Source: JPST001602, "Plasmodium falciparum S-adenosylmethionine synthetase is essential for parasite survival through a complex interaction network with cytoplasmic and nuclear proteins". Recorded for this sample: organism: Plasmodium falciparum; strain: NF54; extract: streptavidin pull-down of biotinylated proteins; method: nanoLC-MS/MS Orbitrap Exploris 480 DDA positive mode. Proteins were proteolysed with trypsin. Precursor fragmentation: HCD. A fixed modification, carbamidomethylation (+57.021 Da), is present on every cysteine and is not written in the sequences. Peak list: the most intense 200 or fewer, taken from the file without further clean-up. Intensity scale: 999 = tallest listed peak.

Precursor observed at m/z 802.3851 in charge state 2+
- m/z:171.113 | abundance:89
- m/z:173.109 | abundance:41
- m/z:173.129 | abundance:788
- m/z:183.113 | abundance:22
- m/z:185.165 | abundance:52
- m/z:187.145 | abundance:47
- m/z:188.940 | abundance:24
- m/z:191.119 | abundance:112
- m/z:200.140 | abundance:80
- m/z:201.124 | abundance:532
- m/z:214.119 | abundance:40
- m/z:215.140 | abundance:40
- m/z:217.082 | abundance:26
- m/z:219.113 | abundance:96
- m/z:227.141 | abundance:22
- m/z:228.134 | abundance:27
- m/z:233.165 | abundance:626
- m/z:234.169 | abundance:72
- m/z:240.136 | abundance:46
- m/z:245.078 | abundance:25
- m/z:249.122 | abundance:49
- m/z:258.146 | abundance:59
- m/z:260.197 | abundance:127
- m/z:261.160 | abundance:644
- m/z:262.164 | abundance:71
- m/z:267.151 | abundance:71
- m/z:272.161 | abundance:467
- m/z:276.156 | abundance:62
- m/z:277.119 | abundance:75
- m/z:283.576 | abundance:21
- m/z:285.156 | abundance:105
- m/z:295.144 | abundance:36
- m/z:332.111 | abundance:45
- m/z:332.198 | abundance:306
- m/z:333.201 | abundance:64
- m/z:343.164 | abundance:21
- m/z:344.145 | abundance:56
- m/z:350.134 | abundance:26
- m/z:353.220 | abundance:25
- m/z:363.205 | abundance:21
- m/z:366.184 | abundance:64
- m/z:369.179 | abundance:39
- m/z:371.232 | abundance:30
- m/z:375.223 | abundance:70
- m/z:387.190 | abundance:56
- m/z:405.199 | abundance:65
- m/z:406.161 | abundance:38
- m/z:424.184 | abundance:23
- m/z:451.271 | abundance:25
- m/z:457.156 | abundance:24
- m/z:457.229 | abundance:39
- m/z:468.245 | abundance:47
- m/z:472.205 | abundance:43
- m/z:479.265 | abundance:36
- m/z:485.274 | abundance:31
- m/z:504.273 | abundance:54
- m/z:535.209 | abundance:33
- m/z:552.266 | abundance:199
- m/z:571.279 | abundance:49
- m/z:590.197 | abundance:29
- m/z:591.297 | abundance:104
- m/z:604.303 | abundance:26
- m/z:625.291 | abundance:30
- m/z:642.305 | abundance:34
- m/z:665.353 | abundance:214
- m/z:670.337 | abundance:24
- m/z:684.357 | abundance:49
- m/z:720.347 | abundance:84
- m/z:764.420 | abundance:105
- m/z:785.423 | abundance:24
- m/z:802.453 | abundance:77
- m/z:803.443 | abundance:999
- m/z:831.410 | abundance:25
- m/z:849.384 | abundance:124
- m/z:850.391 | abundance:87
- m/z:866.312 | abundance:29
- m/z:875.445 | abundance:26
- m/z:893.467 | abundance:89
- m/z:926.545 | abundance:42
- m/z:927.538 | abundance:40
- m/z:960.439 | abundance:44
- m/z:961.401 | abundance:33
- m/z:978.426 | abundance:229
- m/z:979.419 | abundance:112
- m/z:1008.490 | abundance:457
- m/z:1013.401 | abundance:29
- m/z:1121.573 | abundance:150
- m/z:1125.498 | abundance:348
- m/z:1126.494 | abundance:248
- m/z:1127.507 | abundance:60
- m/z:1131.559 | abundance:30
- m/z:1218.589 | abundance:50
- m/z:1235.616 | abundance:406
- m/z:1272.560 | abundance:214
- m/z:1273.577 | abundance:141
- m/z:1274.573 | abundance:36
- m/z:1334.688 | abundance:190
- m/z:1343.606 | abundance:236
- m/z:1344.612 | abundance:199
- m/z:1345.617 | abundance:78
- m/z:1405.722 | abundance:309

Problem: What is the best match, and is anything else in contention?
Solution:
#1 LFAFFEEESEDIK (99%)

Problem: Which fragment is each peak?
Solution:
233.165,a2
234.169,a2 iso1
260.197,y2
261.160,b2
262.164,b2 iso1
332.111,internal SED
332.198,b3
333.201,b3 iso1
366.184,internal FAF
375.223,y3
406.161,internal FEE
424.184,internal FFE
451.271,a4
479.265,b4
504.273,y4
591.297,y5
720.347,y6
849.384,y7
850.391,y7 iso1
961.401,y8-NH3
978.426,y8
1125.498,y9
1126.494,y9 iso1
1272.560,y10
1343.606,y11
1344.612,y11 iso1
1345.617,y11 iso2

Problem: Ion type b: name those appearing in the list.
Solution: b2, b3 and b4.

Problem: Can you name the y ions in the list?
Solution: y2, y3, y4, y5, y6, y7, y8, y9, y10 and y11.

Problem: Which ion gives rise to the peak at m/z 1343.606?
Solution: Peak m/z 1343.606 -> y11: the last 11 residues (AFFEEESEDIK), charge 1+.

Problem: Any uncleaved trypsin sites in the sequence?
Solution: None were missed.